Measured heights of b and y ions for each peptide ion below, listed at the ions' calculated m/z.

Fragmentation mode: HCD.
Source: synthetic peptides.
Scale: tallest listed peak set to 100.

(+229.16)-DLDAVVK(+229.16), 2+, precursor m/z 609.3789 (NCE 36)
345.197	60	b1+
376.276	56	y1+
458.281	17	b2+
475.344	42	y2+
573.308	100	b3+
574.413	20	y3+
644.345	48	b4+
645.450	64	y4+
743.414	65	b5+
760.477	26	y5+
842.482	32	b6+
873.561	22	y6+

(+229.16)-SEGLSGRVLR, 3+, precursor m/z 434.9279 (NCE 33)
175.119	66	y1+
272.190	3	y4++
288.203	14	y2+
300.701	9	y5++
317.202	6	b1+
344.217	7	y6++
387.271	27	y3+
400.759	2	y7++
429.269	99	y8++
446.245	31	b2+
458.756	40	b7++
493.791	11	y9++
503.266	100	b3+
508.290	18	b8++
564.832	34	b9++
616.350	27	b4+
687.426	1	y6+
703.382	4	b5+

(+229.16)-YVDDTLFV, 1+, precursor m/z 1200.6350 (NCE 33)
265.155	1	y2+
393.234	48	b1+
492.302	27	b2+
607.329	50	b3+
722.356	100	b4+
823.404	63	b5+
936.488	51	b6+
1083.556	26	b7+

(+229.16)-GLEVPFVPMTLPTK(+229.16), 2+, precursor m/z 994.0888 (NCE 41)
287.192	16	b1+
376.276	18	y1+
400.276	22	b2+
477.323	5	y2+
529.318	100	b3+
574.376	54	y3+
628.387	39	b4+
687.460	7	y4+
725.440	6	b5+
788.508	3	y5+
872.508	15	b6+
919.548	1	y6+
971.576	7	b7+
1016.601	9	y7+

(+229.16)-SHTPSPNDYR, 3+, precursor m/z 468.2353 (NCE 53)
175.119	45	y1+
227.634	16	b2++
278.158	7	b3++
317.202	72	b1+
332.656	1	y5++
338.182	100	y2+
453.209	2	y3+
454.261	31	b2+
555.309	3	b3+
567.252	5	y4+
664.305	7	y5+
751.337	3	y6+
848.390	1	y7+

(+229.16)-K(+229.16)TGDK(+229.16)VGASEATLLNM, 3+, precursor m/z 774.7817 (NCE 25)
150.058	8	y1+
264.101	72	y2+
377.185	21	y3+
430.766	18	b4++
490.269	5	y4+
591.317	3	y5+
609.395	3	b5++
658.929	5	b6++
722.958	8	b8++
766.474	5	b9++
830.995	15	b10++
860.524	5	b4+
866.514	23	b11++
917.038	54	b12++
973.580	100	b13++
1030.122	100	b14++
1087.143	13	b15++

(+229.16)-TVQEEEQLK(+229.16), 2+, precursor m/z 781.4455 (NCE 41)
331.218	100	b1+
376.276	88	y1+
430.286	55	b2+
489.360	46	y2+
558.345	53	b3+
617.418	37	y3+
687.387	43	b4+
746.461	34	y4+
816.430	44	b5+
875.504	24	y5+
945.473	49	b6+
1004.546	22	y6+
1073.531	50	b7+
1132.605	17	y7+
1186.615	16	b8+
1231.673	16	y8+

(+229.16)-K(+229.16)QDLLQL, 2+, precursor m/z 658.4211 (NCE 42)
132.102	7	y1+
472.302	100	b4++
528.845	36	b5++
587.428	14	b1+
592.874	7	b6++
830.514	50	b3+
943.598	14	b4+

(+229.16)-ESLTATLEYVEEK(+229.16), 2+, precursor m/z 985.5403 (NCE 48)
359.213	90	b1+
376.276	44	y1+
446.245	100	b2+
505.318	23	y2+
559.329	52	b3+
634.361	16	y3+
660.377	64	b4+
731.414	44	b5+
832.461	38	b6+
1074.588	14	b8+

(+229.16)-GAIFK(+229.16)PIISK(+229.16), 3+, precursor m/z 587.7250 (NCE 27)
287.192	2	b1+
358.229	5	b2+
376.276	7	y1+
393.768	3	y5++
463.308	14	y2+
471.313	6	b3+
488.323	100	b5++
536.850	3	b6++
572.397	11	y6++
576.392	15	y3+
593.392	33	b7++
618.381	4	b4+
645.931	15	y7++
649.934	29	b8++
689.476	3	y4+
693.450	5	b9++
702.473	13	y8++
737.992	5	y9++
786.529	34	y5+

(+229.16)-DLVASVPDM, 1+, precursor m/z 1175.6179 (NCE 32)
345.197	15	b1+
362.138	6	y3+
458.281	27	b2+
557.350	43	b3+
628.387	46	b4+
715.419	100	b5+
814.487	37	b6+
1026.567	7	b8+

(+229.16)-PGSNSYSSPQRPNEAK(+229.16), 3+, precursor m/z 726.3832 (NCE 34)
376.276	40	y1+
384.244	12	b2+
394.229	5	y5++
447.313	38	y2+
471.276	11	b3+
472.280	6	y6++
536.309	2	y7++
576.355	15	y3+
584.835	12	y8++
585.319	25	b4+
628.351	6	y9++
671.867	8	y10++
672.351	33	b5+
690.398	14	y4+
695.849	15	b11++
753.399	12	y11++
787.451	100	y5+
796.915	11	y12++
801.397	3	b13++
835.415	25	b6+
853.937	10	y13++
865.918	10	b14++
897.453	9	y14++
901.437	5	b15++
922.447	27	b7+
925.963	12	y15++
943.552	2	y6+
1009.479	39	b8+
1168.664	11	y8+
1234.590	10	b10+
1255.696	6	y9+
1342.728	9	y10+
1505.791	3	y11+
1592.823	4	y12+
1793.898	5	y14+
1850.919	6	y15+

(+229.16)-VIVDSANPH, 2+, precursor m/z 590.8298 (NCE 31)
156.077	73	y1+
253.130	100	y2+
329.239	12	b1+
367.172	3	y3+
442.323	13	b2+
525.242	7	y5+
541.391	10	b3+
640.269	2	y6+
656.418	36	b4+
743.450	16	b5+
814.487	32	b6+
928.530	76	b7+

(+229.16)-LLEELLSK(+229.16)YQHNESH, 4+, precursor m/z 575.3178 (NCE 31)
156.077	28	y1+
243.109	20	y2+
343.254	10	b1+
453.560	19	y9+++
456.338	11	b2+
486.194	19	y4+
491.255	18	y10+++
528.949	9	y11+++
585.381	31	b3+
623.253	27	y5+
636.320	18	y8++
643.040	9	b12+++
679.836	82	y9++
686.054	37	b13+++
692.944	28	b8++
714.424	100	b4+
715.065	42	b14+++
736.378	54	y10++
774.476	7	b9++
792.920	8	y11++
827.508	58	b5+
838.505	17	b10++
857.442	7	y12++
914.375	11	y7+